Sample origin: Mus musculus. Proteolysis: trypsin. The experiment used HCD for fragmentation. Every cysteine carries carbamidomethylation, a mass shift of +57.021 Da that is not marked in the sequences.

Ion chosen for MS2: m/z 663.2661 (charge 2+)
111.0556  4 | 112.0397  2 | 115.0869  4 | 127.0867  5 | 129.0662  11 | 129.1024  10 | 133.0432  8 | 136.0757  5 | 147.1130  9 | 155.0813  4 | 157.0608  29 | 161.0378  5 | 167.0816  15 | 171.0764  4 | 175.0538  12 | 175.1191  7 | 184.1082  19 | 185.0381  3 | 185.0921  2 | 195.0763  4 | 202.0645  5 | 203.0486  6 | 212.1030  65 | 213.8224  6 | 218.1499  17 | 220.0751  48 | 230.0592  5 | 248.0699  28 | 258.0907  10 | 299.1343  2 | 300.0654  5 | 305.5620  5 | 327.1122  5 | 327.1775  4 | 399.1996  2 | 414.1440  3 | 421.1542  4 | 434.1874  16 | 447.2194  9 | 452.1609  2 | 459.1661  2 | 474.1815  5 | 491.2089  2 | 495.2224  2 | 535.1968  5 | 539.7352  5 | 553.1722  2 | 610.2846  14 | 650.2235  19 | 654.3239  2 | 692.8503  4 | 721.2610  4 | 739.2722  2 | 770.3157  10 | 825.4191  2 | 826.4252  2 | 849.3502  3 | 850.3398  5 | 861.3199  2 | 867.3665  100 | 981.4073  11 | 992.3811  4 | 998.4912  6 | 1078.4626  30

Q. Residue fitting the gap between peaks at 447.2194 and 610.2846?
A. Gap 163.0652: tyrosine (Y), residue mass 163.0633.

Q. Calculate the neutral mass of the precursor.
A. It is 1324.518 Da, since (m/z − 1.00728) × 2 gives that value.

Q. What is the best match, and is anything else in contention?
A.
- CSPNPCYNDAK (confidence 99%)

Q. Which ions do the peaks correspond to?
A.
- y1, 147.11
- y2, 218.15
- y4, 447.22
- y5, 610.28
- y6, 770.32
- y7, 867.37
- y7^2+, 434.19
- y8, 981.41
- y8^2+, 491.21
- y9, 1078.46
- y9^2+, 539.74
- b2, 248.07
- b4, 459.17
- y1-H2O, 129.10
- y7-H2O, 849.35
- y7-NH3, 850.34
- b2-H2O, 230.06
- b3-H2O, 327.11
- a1, 133.04
- a2, 220.08
- internal SP-H2O, 167.08
- internal PN-CO, 184.11
- internal SP, 185.09
- internal PN, 212.10
- internal PC, 258.09
- internal SPN, 299.13
- internal PCY, 421.15
- internal NPCY, 535.20
- internal CYND, 553.17
- internal PCYND, 650.22
- internal PCYNDA, 721.26
- immonium Y, 136.08